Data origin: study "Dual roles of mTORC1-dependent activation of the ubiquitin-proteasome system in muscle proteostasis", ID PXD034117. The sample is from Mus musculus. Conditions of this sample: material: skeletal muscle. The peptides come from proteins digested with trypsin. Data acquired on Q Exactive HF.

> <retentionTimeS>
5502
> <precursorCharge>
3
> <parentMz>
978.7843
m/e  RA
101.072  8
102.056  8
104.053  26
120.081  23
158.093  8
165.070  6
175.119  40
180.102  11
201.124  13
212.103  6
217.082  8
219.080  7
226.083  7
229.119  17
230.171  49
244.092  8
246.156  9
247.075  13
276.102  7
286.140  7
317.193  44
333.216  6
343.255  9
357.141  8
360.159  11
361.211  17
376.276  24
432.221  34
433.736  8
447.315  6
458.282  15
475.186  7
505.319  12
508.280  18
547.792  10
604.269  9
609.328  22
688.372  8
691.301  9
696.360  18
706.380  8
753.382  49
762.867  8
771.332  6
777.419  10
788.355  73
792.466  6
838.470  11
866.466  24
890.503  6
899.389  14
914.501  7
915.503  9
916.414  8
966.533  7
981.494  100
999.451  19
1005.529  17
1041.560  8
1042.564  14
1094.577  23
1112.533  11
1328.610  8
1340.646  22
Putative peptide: (tmt)-MFTSGIDLMDMASELM(ox)QPSGDDAAR (possible) / (tmt)-MFTSGIDLMDM(ox)ASELMQPSGDDAAR (possible)
Too few site-determining ions to place the modification firmly.
Organism: Mus musculus
Peak assignments (first sequence): 981.494 b7, 788.355 y8, 230.171 tag ion, 753.382 b5, 317.193 y3, 175.119 y1, 432.221 y4, 104.053 immonium M, 866.466 b6, 120.081 immonium F, 1094.577 b8, 1340.646 b10, 609.328 b3, 999.451 y10-CH4SO, 508.280 b2, 696.360 b4, 229.119 ID internal, 361.211 b1, 899.389 y9-NH3, 201.124 ID-CO internal, 247.075 MD internal, 1112.533 y11-CH4SO, 360.159 DLM internal, 838.470 a6, 604.269 y6, 691.301 y7, 246.156 y2, 1328.610 y13-CH4SO, 217.082 SE internal, 101.072 immonium Q, 158.093 y1-NH3, 102.056 immonium E, 357.141 PSGD internal, 916.414 y9, 219.080 MD-CO internal, 276.102 M(ox)Q internal, 475.186 DLMD internal, 286.140 GID internal, 771.332 y8-NH3, 333.216 a1